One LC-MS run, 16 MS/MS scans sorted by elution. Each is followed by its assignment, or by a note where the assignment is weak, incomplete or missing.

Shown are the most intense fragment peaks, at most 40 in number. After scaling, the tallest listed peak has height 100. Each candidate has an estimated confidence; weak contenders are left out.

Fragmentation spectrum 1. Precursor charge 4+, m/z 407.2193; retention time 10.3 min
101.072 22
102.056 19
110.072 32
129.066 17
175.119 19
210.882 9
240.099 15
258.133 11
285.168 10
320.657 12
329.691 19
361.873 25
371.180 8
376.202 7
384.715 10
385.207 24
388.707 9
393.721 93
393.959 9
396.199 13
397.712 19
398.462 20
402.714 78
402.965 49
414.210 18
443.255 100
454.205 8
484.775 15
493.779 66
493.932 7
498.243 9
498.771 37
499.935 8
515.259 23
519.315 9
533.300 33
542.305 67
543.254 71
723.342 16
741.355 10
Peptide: GAREEPTVQQAQRR
Confidence in the match: very high
Molecular formula: C65H112N26O23
Theoretical neutral mass: 1624.8394 Da
Bond coverage: 9 of 13
Species: Homo sapiens
Precursor neutral mass: 1624.848 Da
Annotation:
101.072 22 a2
102.056 19 imm. E
110.072 32 ?
129.066 17 b2
175.119 19 y1
210.882 9 ?
240.099 15 ?
258.133 11 ?
285.168 10 b3
320.657 12 b6²⁺
329.691 19 y5²⁺
361.873 25 y9³⁺
371.180 8 b7²⁺
376.202 7 ?
384.715 10 ?
385.207 24 y6-NH3²⁺
388.707 9 ?
393.721 93 y6²⁺
393.959 9 ?
396.199 13 b4-H2O
397.712 19 ?
398.462 20 ?
402.714 78 precursor-H2O⁴⁺
402.965 49 precursor-NH3⁴⁺
414.210 18 b4
443.255 100 y7²⁺
454.205 8 ?
484.775 15 y8-H2O²⁺
493.779 66 y8²⁺
493.932 7 ?
498.243 9 ?
498.771 37 ?
499.935 8 y12³⁺
515.259 23 a5
519.315 9 ?
533.300 33 y9-H2O²⁺
542.305 67 y9²⁺
543.254 71 b5
723.342 16 b7-H2O
741.355 10 b7

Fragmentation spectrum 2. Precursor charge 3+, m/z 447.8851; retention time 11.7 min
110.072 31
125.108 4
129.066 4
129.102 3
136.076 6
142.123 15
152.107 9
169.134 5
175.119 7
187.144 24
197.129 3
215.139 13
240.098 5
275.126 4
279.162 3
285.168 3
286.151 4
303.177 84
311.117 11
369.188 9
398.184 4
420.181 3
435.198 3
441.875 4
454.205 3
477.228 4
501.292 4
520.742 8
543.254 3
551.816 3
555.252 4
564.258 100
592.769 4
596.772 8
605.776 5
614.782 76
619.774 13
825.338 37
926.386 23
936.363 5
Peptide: LTSSTDRYDQR
Confidence in the match: very high
Molecular formula: C54H88N18O22
Theoretical neutral mass: 1340.6321 Da
Bond coverage: 7 of 10
Species: Homo sapiens
Precursor neutral mass: 1340.633 Da
Annotation:
110.072 31 ?
125.108 4 ?
129.066 4 ?
129.102 3 ?
136.076 6 imm. Y
142.123 15 ?
152.107 9 ?
169.134 5 ?
175.119 7 y1
187.144 24 a2
197.129 3 b2-H2O
215.139 13 b2
240.098 5 ?
275.126 4 ?
279.162 3 ?
285.168 3 y2-H2O
286.151 4 y2-NH3
303.177 84 y2
311.117 11 ?
369.188 9 y5²⁺
398.184 4 ?
420.181 3 ?
435.198 3 internal DRY
441.875 4 ?
454.205 3 ?
477.228 4 y7²⁺
501.292 4 ?
520.742 8 y8²⁺
543.254 3 ?
551.816 3 ?
555.252 4 y9-H2O²⁺
564.258 100 y9²⁺
592.769 4 ?
596.772 8 ?
605.776 5 y10-H2O²⁺
614.782 76 y10²⁺
619.774 13 ?
825.338 37 ?
926.386 23 ?
936.363 5 ?

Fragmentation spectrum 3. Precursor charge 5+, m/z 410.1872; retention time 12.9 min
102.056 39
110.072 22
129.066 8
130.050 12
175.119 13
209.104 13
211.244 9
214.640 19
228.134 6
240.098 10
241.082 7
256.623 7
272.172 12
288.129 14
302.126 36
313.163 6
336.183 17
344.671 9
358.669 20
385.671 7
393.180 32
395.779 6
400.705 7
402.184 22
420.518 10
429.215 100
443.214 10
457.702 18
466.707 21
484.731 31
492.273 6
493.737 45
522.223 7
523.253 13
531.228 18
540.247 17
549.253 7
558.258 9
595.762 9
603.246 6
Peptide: HAPHC[+57.0215]LSEEEGEQDRPR
Confidence in the match: very high
Molecular formula: C82H127N29O31S
Theoretical neutral mass: 2045.8973 Da
Bond coverage: 13 of 16
Species: Homo sapiens
Precursor neutral mass: 2045.900 Da
Annotation:
102.056 39 imm. E
110.072 22 imm. H
129.066 8 ?
130.050 12 ?
175.119 13 y1
209.104 13 b2
211.244 9 ?
214.640 19 y3²⁺
228.134 6 ?
240.098 10 ?
241.082 7 ?
256.623 7 ?
272.172 12 y2
288.129 14 ?
302.126 36 b5²⁺
313.163 6 ?
336.183 17 y5²⁺
344.671 9 ?
358.669 20 b6²⁺
385.671 7 ?
393.180 32 b7-H2O²⁺
395.779 6 ?
400.705 7 y6²⁺
402.184 22 b7²⁺
420.518 10 ?
429.215 100 y7²⁺
443.214 10 b4
457.702 18 b8-H2O²⁺
466.707 21 b8²⁺
484.731 31 y8-H2O²⁺
492.273 6 ?
493.737 45 y8²⁺
522.223 7 b9-H2O²⁺
523.253 13 ?
531.228 18 b9²⁺
540.247 17 ?
549.253 7 y9-H2O²⁺
558.258 9 y9²⁺
595.762 9 ?
603.246 6 b5

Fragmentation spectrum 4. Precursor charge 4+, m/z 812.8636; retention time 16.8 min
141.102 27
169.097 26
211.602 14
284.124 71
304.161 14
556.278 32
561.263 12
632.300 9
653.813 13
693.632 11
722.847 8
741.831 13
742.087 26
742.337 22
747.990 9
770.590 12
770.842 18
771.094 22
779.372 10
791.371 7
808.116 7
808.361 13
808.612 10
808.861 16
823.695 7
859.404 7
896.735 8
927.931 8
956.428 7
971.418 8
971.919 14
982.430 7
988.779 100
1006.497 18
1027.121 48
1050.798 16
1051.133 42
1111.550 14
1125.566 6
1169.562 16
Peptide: PADPEEQQSHHHHHHHHYGGLFAGAEER picked at isotope +1
Confidence in the match: moderate
Alternatives: PADPEEQQ[+0.9840]SHHHHHHHHYGGLFAGAEER (very low); PADPEEQ[+0.9840]QSHHHHHHHHYGGLFAGAEER (very low)
Species: Homo sapiens
Precursor neutral mass: 3247.425 Da (M+1 peak)
Annotation (top candidate):
141.102 27 a2
169.097 26 b2
211.602 14 ?
284.124 71 b3
304.161 14 y2
556.278 32 ?
561.263 12 y5
632.300 9 y6
653.813 13 y12²⁺
693.632 11 b17³⁺
722.847 8 ?
741.831 13 y25⁴⁺
742.087 26 y25⁴⁺+i
742.337 22 y25⁴⁺+2i
747.990 9 b18³⁺
770.590 12 y26⁴⁺
770.842 18 y26⁴⁺+i
771.094 22 y26⁴⁺+2i
779.372 10 y7
791.371 7 ?
808.116 7 precursor-H2O⁴⁺
808.361 13 precursor-NH3⁴⁺
808.612 10 precursor-NH3⁴⁺+i
808.861 16 precursor-NH3⁴⁺+2i
823.695 7 b21³⁺
859.404 7 y15²⁺
896.735 8 ?
927.931 8 y16²⁺
956.428 7 y24³⁺
971.418 8 b16²⁺
971.919 14 b16²⁺+i
982.430 7 ?
988.779 100 y25³⁺
1006.497 18 y10
1027.121 48 y26³⁺
1050.798 16 y27³⁺
1051.133 42 y27³⁺+i
1111.550 14 ?
1125.566 6 ?
1169.562 16 y11

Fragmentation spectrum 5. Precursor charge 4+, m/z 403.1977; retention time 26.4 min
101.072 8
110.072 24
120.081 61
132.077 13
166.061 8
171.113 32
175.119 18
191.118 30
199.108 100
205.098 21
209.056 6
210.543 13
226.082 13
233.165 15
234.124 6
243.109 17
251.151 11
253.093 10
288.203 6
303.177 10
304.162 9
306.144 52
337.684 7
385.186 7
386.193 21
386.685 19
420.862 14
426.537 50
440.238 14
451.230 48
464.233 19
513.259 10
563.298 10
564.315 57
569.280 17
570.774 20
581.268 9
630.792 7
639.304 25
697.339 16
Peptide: AFIHDSQLQEHQR picked at isotope +1
Confidence in the match: high
Molecular formula: C69H105N23O22
Theoretical neutral mass: 1607.7805 Da
Bond coverage: 9 of 12
Precursor neutral mass: 1608.762 Da (M+1 peak)
Annotation:
101.072 8 imm. Q
110.072 24 imm. H
120.081 61 imm. F
132.077 13 ?
166.061 8 ?
171.113 32 ?
175.119 18 y1
191.118 30 a2
199.108 100 ?
205.098 21 ?
209.056 6 ?
210.543 13 ?
226.082 13 ?
233.165 15 ?
234.124 6 ?
243.109 17 ?
251.151 11 ?
253.093 10 ?
288.203 6 ?
303.177 10 y2
304.162 9 ?
306.144 52 ?
337.684 7 ?
385.186 7 ?
386.193 21 ?
386.685 19 ?
420.862 14 ?
426.537 50 y10³⁺
440.238 14 y3
451.230 48 ?
464.233 19 y11³⁺
513.259 10 y8²⁺
563.298 10 ?
564.315 57 ?
569.280 17 y4
570.774 20 y9²⁺
581.268 9 ?
630.792 7 y10-NH3²⁺
639.304 25 y10²⁺
697.339 16 y5

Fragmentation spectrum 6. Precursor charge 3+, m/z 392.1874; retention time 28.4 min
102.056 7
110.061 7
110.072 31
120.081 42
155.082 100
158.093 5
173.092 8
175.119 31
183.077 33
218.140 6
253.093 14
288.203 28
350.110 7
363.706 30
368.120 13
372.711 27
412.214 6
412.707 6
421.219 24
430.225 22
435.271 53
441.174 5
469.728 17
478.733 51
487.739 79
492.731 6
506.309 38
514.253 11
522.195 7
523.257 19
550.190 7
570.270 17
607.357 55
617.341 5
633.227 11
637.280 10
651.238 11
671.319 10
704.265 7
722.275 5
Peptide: EADN[+0.9840]HTAFIR
Confidence in the match: very high
Molecular formula: C50H75N15O18
Theoretical neutral mass: 1173.5415 Da
Bond coverage: 9 of 9
Species: Homo sapiens
Precursor neutral mass: 1173.540 Da
Annotation:
102.056 7 a1
110.061 7 ?
110.072 31 imm. H
120.081 42 imm. F
155.082 100 ?
158.093 5 y1-NH3
173.092 8 a2
175.119 31 y1
183.077 33 b2-H2O
218.140 6 y3²⁺
253.093 14 internal N[+0.9840]H
288.203 28 y2
350.110 7 ?
363.706 30 y6-H2O²⁺
368.120 13 internal DN[+0.9840]H
372.711 27 y6²⁺
412.214 6 ?
412.707 6 ?
421.219 24 y7-H2O²⁺
430.225 22 y7²⁺
435.271 53 y3
441.174 5 ?
469.728 17 ?
478.733 51 y8-H2O²⁺
487.739 79 y8²⁺
492.731 6 ?
506.309 38 y4
514.253 11 y9-H2O²⁺
522.195 7 ?
523.257 19 y9²⁺
550.190 7 b5-H2O
570.270 17 ?
607.357 55 y5
617.341 5 ?
633.227 11 ?
637.280 10 ?
651.238 11 b6-H2O
671.319 10 ?
704.265 7 ?
722.275 5 b7-H2O

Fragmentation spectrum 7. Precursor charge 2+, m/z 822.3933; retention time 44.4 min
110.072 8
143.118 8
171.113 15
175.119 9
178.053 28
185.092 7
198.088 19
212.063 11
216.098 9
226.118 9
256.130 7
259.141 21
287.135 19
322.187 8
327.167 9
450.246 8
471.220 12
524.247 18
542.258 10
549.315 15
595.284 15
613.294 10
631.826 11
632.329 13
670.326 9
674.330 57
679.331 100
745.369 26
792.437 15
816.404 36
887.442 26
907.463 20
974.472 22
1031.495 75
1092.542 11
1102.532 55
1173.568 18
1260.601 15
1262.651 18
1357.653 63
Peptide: GTGAPSAAGSAAAPC[+57.0215]LER
Confidence in the match: very high
Molecular formula: C66H110N22O25S
Theoretical neutral mass: 1642.7733 Da
Bond coverage: 12 of 17
Species: Homo sapiens
Precursor neutral mass: 1642.772 Da
Annotation:
110.072 8 ?
143.118 8 ?
171.113 15 ?
175.119 9 y1
178.053 28 ?
185.092 7 internal PS
198.088 19 b3-H2O
212.063 11 ?
216.098 9 b3
226.118 9 internal GAP
256.130 7 internal APS
259.141 21 a4
287.135 19 b4
322.187 8 ?
327.167 9 internal TGAP
450.246 8 ?
471.220 12 b6
524.247 18 b7-H2O
542.258 10 b7
549.315 15 ?
595.284 15 b8-H2O
613.294 10 b8
631.826 11 ?
632.329 13 ?
670.326 9 ?
674.330 57 y5
679.331 100 y14²⁺
745.369 26 y6
792.437 15 ?
816.404 36 y7
887.442 26 y8
907.463 20 ?
974.472 22 y9
1031.495 75 y10
1092.542 11 ?
1102.532 55 y11
1173.568 18 y12
1260.601 15 y13
1262.651 18 ?
1357.653 63 y14

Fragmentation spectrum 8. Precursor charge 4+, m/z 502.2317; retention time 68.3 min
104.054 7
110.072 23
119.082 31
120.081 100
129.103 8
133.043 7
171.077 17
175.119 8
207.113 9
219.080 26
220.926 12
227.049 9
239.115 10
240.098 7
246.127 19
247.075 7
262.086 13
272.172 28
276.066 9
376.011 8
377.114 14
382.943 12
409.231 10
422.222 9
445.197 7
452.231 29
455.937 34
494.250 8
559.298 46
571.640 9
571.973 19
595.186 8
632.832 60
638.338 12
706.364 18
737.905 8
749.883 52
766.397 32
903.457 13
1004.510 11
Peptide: TC[+57.0215]DMSFFITHQQTHPR
Confidence in the match: very high
Molecular formula: C86H128N26O26S2
Theoretical neutral mass: 2004.8935 Da
Bond coverage: 13 of 15
Species: Homo sapiens
Precursor neutral mass: 2004.898 Da
Annotation:
104.054 7 imm. M
110.072 23 imm. H
119.082 31 ?
120.081 100 imm. F
129.103 8 ?
133.043 7 imm. C(cam)
171.077 17 ?
175.119 8 y1
207.113 9 ?
219.080 26 internal MS
220.926 12 ?
227.049 9 ?
239.115 10 internal TH
240.098 7 ?
246.127 19 ?
247.075 7 internal DM
262.086 13 b2
272.172 28 y2
276.066 9 internal C[+57.0215]D
376.011 8 ?
377.114 14 b3
382.943 12 ?
409.231 10 y3
422.222 9 y10³⁺
445.197 7 ?
452.231 29 y7²⁺
455.937 34 ?
494.250 8 ?
559.298 46 y9²⁺
571.640 9 ?
571.973 19 ?
595.186 8 b5
632.832 60 y10²⁺
638.338 12 y5
706.364 18 y11²⁺
737.905 8 ?
749.883 52 y12²⁺
766.397 32 y6
903.457 13 y7
1004.510 11 y8

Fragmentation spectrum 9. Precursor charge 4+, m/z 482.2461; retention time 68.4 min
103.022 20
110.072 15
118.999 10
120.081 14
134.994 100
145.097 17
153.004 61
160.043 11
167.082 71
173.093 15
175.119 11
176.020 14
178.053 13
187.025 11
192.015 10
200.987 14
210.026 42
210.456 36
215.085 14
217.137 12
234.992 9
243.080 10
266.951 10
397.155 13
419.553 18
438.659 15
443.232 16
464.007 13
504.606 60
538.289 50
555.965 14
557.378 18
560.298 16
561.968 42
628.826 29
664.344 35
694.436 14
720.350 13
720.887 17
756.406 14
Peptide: [-17.0265]-QMATALAHC[+57.0215]HQHGLVLR
Confidence in the match: very high
Molecular formula: C82H132N28O22S2
Theoretical neutral mass: 1924.9512 Da
Bond coverage: 10 of 16
Species: Homo sapiens
Precursor neutral mass: 1924.955 Da
Annotation:
103.022 20 ?
110.072 15 imm. H
118.999 10 ?
120.081 14 ?
134.994 100 ?
145.097 17 internal AT-CO
153.004 61 ?
160.043 11 ?
167.082 71 ?
173.093 15 internal AT
175.119 11 y1
176.020 14 ?
178.053 13 ?
187.025 11 ?
192.015 10 ?
200.987 14 ?
210.026 42 ?
210.456 36 ?
215.085 14 a2
217.137 12 ?
234.992 9 ?
243.080 10 b2
266.951 10 ?
397.155 13 b4-H2O
419.553 18 y10³⁺
438.659 15 ?
443.232 16 y11³⁺
464.007 13 ?
504.606 60 y13³⁺
538.289 50 y14³⁺
555.965 14 ?
557.378 18 y5
560.298 16 y9²⁺
561.968 42 y15³⁺
628.826 29 y10²⁺
664.344 35 y11²⁺
694.436 14 y6
720.350 13 ?
720.887 17 y12²⁺
756.406 14 y13²⁺

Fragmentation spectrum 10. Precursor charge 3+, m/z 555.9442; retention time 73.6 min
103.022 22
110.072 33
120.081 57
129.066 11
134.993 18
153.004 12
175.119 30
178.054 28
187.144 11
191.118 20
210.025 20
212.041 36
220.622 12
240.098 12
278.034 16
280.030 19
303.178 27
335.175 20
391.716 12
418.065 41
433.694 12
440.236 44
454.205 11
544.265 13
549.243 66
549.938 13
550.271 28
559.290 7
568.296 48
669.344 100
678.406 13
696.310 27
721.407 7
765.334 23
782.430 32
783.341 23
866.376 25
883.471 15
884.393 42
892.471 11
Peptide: [+43.0058]-RFSDFSTLTQHQR
Confidence in the match: very high
Molecular formula: C71H108N24O23
Theoretical neutral mass: 1664.8019 Da
Bond coverage: 9 of 12
Species: Homo sapiens
Precursor neutral mass: 1664.811 Da
Annotation:
103.022 22 ?
110.072 33 imm. H
120.081 57 imm. F
129.066 11 ?
134.993 18 ?
153.004 12 ?
175.119 30 y1
178.054 28 ?
187.144 11 ?
191.118 20 ?
210.025 20 ?
212.041 36 ?
220.622 12 y3²⁺
240.098 12 ?
278.034 16 ?
280.030 19 ?
303.178 27 y2
335.175 20 y5²⁺
391.716 12 y6²⁺
418.065 41 ?
433.694 12 b7-H2O²⁺
440.236 44 y3
454.205 11 ?
544.265 13 ?
549.243 66 b4
549.938 13 precursor-H2O³⁺
550.271 28 precursor-NH3³⁺
559.290 7 y9²⁺
568.296 48 y4
669.344 100 y5
678.406 13 ?
696.310 27 b5
721.407 7 ?
765.334 23 b6-H2O
782.430 32 y6
783.341 23 b6
866.376 25 b7-H2O
883.471 15 y7
884.393 42 b7
892.471 11 ?

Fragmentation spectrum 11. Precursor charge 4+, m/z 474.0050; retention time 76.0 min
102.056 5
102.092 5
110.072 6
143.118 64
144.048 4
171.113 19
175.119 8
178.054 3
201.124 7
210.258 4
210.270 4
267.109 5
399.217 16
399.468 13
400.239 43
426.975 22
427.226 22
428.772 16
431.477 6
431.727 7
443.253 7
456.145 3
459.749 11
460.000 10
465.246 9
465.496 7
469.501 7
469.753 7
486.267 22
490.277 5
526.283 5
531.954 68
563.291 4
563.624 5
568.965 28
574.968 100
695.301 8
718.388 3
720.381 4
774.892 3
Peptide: GLEHEEARDLLGRLER
Confidence in the match: high
Molecular formula: C79H133N27O27
Theoretical neutral mass: 1891.9864 Da
Bond coverage: 8 of 15
Species: Homo sapiens
Precursor neutral mass: 1891.991 Da
Annotation:
102.056 5 imm. E
102.092 5 ?
110.072 6 imm. H
143.118 64 a2
144.048 4 ?
171.113 19 b2
175.119 8 y1
178.054 3 ?
201.124 7 ?
210.258 4 ?
210.270 4 ?
267.109 5 internal EH
399.217 16 y13⁴⁺
399.468 13 y13⁴⁺+i
400.239 43 y10³⁺
426.975 22 ?
427.226 22 ?
428.772 16 y7²⁺
431.477 6 y14⁴⁺
431.727 7 y14⁴⁺+i
443.253 7 y11³⁺
456.145 3 ?
459.749 11 y15⁴⁺
460.000 10 y15⁴⁺+i
465.246 9 ?
465.496 7 ?
469.501 7 precursor-H2O⁴⁺
469.753 7 precursor-NH3⁴⁺
486.267 22 y12³⁺
490.277 5 ?
526.283 5 ?
531.954 68 y13³⁺
563.291 4 ?
563.624 5 ?
568.965 28 ?
574.968 100 y14³⁺
695.301 8 b6
718.388 3 ?
720.381 4 y12-NH3²⁺
774.892 3 ?

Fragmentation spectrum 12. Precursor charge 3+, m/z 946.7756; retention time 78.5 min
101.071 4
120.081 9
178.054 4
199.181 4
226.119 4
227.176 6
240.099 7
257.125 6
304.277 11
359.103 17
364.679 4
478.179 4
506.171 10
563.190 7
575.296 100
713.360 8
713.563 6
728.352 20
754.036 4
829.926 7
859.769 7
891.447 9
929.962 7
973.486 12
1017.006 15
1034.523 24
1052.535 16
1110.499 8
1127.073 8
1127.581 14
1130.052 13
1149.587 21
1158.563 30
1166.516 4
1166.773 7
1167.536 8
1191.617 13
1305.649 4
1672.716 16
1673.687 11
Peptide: C[+57.0215]SAGFGPESSAERPAGQPPGAVPC[+57.0215]AQPR
Confidence in the match: high
Molecular formula: C118H184N38O40S2
Theoretical neutral mass: 2837.2973 Da
Bond coverage: 8 of 27
Species: Homo sapiens
Precursor neutral mass: 2837.305 Da
Annotation:
101.071 4 imm. Q
120.081 9 imm. F
178.054 4 ?
199.181 4 ?
226.119 4 internal QP
227.176 6 ?
240.099 7 ?
257.125 6 internal AGQ
304.277 11 ?
359.103 17 ?
364.679 4 y6²⁺
478.179 4 ?
506.171 10 ?
563.190 7 ?
575.296 100 y11²⁺
713.360 8 ?
713.563 6 ?
728.352 20 y6
754.036 4 ?
829.926 7 y16²⁺
859.769 7 ?
891.447 9 ?
929.962 7 ?
973.486 12 y19²⁺
1017.006 15 y20²⁺
1034.523 24 ?
1052.535 16 y10
1110.499 8 ?
1127.073 8 ?
1127.581 14 ?
1130.052 13 y22²⁺
1149.587 21 y11
1158.563 30 y23²⁺
1166.516 4 ?
1166.773 7 ?
1167.536 8 ?
1191.617 13 ?
1305.649 4 ?
1672.716 16 b17-NH3
1673.687 11 ?

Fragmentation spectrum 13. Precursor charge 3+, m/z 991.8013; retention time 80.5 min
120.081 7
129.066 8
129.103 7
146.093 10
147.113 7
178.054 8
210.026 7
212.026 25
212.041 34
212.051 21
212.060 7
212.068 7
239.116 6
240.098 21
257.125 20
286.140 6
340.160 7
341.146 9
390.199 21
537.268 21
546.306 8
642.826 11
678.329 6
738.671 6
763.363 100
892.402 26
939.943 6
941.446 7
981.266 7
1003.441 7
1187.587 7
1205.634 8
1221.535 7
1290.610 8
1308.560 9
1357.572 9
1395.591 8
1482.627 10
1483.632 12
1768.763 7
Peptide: [+42.0106]-FQRLNKMFVGEVSSSSNQEPEFNEK
Confidence in the match: high
Molecular formula: C129H197N35O44S
Theoretical neutral mass: 2972.3974 Da
Bond coverage: 9 of 24
Species: Homo sapiens
Precursor neutral mass: 2972.382 Da
Annotation:
120.081 7 imm. F
129.066 8 ?
129.103 7 y1-H2O
146.093 10 ?
147.113 7 y1
178.054 8 ?
210.026 7 ?
212.026 25 ?
212.041 34 ?
212.051 21 ?
212.060 7 ?
212.068 7 ?
239.116 6 ?
240.098 21 ?
257.125 20 ?
286.140 6 internal VGE
340.160 7 ?
341.146 9 ?
390.199 21 y3
537.268 21 y4
546.306 8 ?
642.826 11 ?
678.329 6 ?
738.671 6 ?
763.363 100 y6
892.402 26 y7
939.943 6 ?
941.446 7 ?
981.266 7 ?
1003.441 7 y8-NH3
1187.587 7 ?
1205.634 8 ?
1221.535 7 y10
1290.610 8 ?
1308.560 9 y11
1357.572 9 ?
1395.591 8 y12
1482.627 10 y13
1483.632 12 y13+i
1768.763 7 ?

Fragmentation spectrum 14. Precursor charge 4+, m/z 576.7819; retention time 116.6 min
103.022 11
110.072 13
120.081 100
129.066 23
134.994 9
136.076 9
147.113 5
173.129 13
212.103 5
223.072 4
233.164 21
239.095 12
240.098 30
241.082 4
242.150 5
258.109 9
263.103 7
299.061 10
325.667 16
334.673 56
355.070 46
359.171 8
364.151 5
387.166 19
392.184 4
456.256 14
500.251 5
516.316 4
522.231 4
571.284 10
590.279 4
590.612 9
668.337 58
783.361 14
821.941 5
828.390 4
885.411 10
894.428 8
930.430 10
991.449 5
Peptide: EQFLQYVHDITFDPDTAHK
Confidence in the match: high
Molecular formula: C105H150N26O33
Theoretical neutral mass: 2303.0859 Da
Bond coverage: 7 of 18
Species: Homo sapiens
Precursor neutral mass: 2303.098 Da
Annotation:
103.022 11 ?
110.072 13 imm. H
120.081 100 imm. F
129.066 23 ?
134.994 9 ?
136.076 9 imm. Y
147.113 5 y1
173.129 13 ?
212.103 5 ?
223.072 4 ?
233.164 21 ?
239.095 12 ?
240.098 30 b2-H2O
241.082 4 b2-NH3
242.150 5 internal LQ
258.109 9 b2
263.103 7 internal FD
299.061 10 ?
325.667 16 y6-H2O²⁺
334.673 56 y6²⁺
355.070 46 ?
359.171 8 ?
364.151 5 internal TFD
387.166 19 b3-H2O
392.184 4 y7²⁺
456.256 14 y4
500.251 5 b4-H2O
516.316 4 ?
522.231 4 internal PDTAH
571.284 10 y5
590.279 4 ?
590.612 9 ?
668.337 58 y6
783.361 14 y7
821.941 5 ?
828.390 4 ?
885.411 10 y15-NH3²⁺
894.428 8 ?
930.430 10 y8
991.449 5 ?

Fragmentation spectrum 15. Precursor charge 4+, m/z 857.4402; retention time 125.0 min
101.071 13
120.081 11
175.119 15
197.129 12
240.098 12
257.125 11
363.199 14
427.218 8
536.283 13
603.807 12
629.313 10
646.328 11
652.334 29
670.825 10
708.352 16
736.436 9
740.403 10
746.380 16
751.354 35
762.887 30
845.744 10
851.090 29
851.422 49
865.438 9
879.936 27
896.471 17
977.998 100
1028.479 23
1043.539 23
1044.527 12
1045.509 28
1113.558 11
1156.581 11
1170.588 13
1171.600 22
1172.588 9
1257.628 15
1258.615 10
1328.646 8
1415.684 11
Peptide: MNARGLGSELKDSIPVTELSASGPFESHDLLR
Confidence in the match: high
Molecular formula: C147H240N42O50S
Theoretical neutral mass: 3425.7249 Da
Bond coverage: 9 of 31
Species: Homo sapiens
Precursor neutral mass: 3425.732 Da
Annotation:
101.071 13 ?
120.081 11 imm. F
175.119 15 y1
197.129 12 internal PV
240.098 12 ?
257.125 11 ?
363.199 14 ?
427.218 8 internal PVTE
536.283 13 ?
603.807 12 ?
629.313 10 y11²⁺
646.328 11 ?
652.334 29 y18³⁺
670.825 10 ?
708.352 16 y13²⁺
736.436 9 ?
740.403 10 y6
746.380 16 ?
751.354 35 ?
762.887 30 ?
845.744 10 ?
851.090 29 ?
851.422 49 ?
865.438 9 ?
879.936 27 y16²⁺
896.471 17 ?
977.998 100 y18²⁺
1028.479 23 ?
1043.539 23 ?
1044.527 12 ?
1045.509 28 ?
1113.558 11 y9
1156.581 11 ?
1170.588 13 y10
1171.600 22 ?
1172.588 9 ?
1257.628 15 y11
1258.615 10 ?
1328.646 8 y12
1415.684 11 y13

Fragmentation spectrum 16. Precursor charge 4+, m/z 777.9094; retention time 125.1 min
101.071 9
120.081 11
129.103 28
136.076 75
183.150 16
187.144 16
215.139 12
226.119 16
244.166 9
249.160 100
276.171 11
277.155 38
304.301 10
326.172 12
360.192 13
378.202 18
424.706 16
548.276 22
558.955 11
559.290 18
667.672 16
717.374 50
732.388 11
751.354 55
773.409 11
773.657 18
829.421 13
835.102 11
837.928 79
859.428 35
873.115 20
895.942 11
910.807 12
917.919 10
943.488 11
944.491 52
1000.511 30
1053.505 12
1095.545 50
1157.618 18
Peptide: YLTLDQVFKPLDPGSPQLPEHLESQQK picked at isotope +1
Confidence in the match: high
Molecular formula: C141H219N35O44
Theoretical neutral mass: 3106.5975 Da
Bond coverage: 7 of 26
Species: Homo sapiens
Precursor neutral mass: 3107.608 Da (M+1 peak)
Annotation:
101.071 9 imm. Q
120.081 11 imm. F
129.103 28 y1-H2O
136.076 75 imm. Y
183.150 16 ?
187.144 16 internal LT-CO
215.139 12 internal LT
226.119 16 internal PQ
244.166 9 ?
249.160 100 a2
276.171 11 internal FK
277.155 38 b2
304.301 10 ?
326.172 12 internal PLD
360.192 13 b3-H2O
378.202 18 b3
424.706 16 ?
548.276 22 y9²⁺
558.955 11 y15³⁺
559.290 18 y15³⁺+i
667.672 16 ?
717.374 50 ?
732.388 11 y6
751.354 55 ?
773.409 11 ?
773.657 18 ?
829.421 13 b15-NH3²⁺
835.102 11 ?
837.928 79 ?
859.428 35 ?
873.115 20 y23³⁺
895.942 11 ?
910.807 12 y24³⁺
917.919 10 ?
943.488 11 ?
944.491 52 y25³⁺
1000.511 30 y18²⁺
1053.505 12 ?
1095.545 50 y9
1157.618 18 ?

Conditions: The sample comes from Homo sapiens. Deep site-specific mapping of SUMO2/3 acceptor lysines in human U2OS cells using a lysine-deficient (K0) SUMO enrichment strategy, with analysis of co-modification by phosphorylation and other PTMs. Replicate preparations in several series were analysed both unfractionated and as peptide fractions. Digestion protease: trypsin. Fragmented using HCD.